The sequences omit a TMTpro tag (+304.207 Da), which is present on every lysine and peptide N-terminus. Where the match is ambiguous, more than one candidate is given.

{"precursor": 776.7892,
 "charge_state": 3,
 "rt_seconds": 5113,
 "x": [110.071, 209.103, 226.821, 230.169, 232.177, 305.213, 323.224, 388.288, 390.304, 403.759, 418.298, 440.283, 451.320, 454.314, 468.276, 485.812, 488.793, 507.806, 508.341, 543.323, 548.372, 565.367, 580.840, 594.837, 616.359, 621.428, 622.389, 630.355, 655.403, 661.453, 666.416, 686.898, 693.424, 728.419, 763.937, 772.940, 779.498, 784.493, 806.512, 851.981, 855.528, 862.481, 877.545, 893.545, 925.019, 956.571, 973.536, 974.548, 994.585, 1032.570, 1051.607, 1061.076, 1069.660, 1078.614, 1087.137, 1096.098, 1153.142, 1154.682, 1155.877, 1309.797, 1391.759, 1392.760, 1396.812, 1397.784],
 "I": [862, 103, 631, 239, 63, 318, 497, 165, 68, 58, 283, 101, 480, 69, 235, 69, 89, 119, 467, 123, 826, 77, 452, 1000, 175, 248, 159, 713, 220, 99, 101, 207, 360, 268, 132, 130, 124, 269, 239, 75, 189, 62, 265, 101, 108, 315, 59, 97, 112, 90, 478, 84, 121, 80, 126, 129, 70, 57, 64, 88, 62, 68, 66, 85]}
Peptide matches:
1. LFTLNTGHAITAYLGK	99%
Modified residues: only the fixed ones
Monoisotopic mass: 2327.3498 Da
Intensity explained: 52%
Measured neutral mass: 2327.346 Da
Residues the ladder does not order: none
Peak labels:
* 451.320 = y1
* 508.341 = y2
* 621.428 = y3
* 784.493 = y4
* 855.528 = y5
* 956.571 = y6
* 1069.660 = y7
* 418.298 = b1
* 565.367 = b2
* 666.416 = b3
* 779.498 = b4
* 893.545 = b5
* 994.585 = b6
* 1051.607 = b7
* 594.837 = b8(2+)
* 630.355 = b9(2+)
* 686.898 = b10(2+)
* 772.940 = b12(2+)
* 728.419 = b11-18(2+)
* 763.937 = b12-18(2+)
* 390.304 = a1
* 209.103 = HA internal
* 110.071 = imm. H
* 305.213 = intact tag

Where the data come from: Proteolysis: trypsin. Instrument: Orbitrap Fusion Lumos.